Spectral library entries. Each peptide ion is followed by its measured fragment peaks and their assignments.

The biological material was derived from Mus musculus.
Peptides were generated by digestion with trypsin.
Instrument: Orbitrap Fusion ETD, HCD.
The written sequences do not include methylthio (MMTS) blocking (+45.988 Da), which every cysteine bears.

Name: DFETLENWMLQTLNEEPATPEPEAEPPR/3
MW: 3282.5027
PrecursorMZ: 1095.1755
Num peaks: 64
120.081 11 Imm-F
136.075 8
141.102 6 int. PA-CO
169.097 15 int. PA
173.573 39
173.592 8
175.119 11 y1
183.149 8
199.107 6 int. TP
211.144 7
215.139 7 int. TL
227.102 10 int. EP
235.108 21 a2
242.151 7 int. LQ
244.093 10 int. EN
263.103 12 b2
270.145 18 int. PAT
301.129 6 int. NW
312.193 7
352.198 10 y3-NH3
357.178 7 int. LEN
369.225 43 y3
373.136 9 int. NEE
392.143 8 b3
398.205 11 y7²⁺
473.221 6
475.183 12 b4-H2O
493.193 7 b4
566.233 22
569.305 12 y5
583.309 7
588.273 11 b5-H2O
589.269 7
646.318 10
653.273 9
688.344 8
735.319 6 b6
753.411 7
756.346 6
777.379 10 y7-H2O
795.401 54 y7
908.471 6
924.451 9 y8
930.522 6
961.470 7
1018.433 7 b8-NH3
1019.435 7 b8-NH3+i
1021.499 100 y9
1035.449 10 b8
1078.553 11
1097.555 8
1122.535 18 y10
1123.558 13
1131.575 9
1132.572 9
1193.590 8 y11
1245.569 11
1272.626 10 y12-H2O
1273.651 9
1279.616 8
1290.637 83 y12
1358.640 8
1419.688 9 y13
1457.725 9
Chance of being right: 99%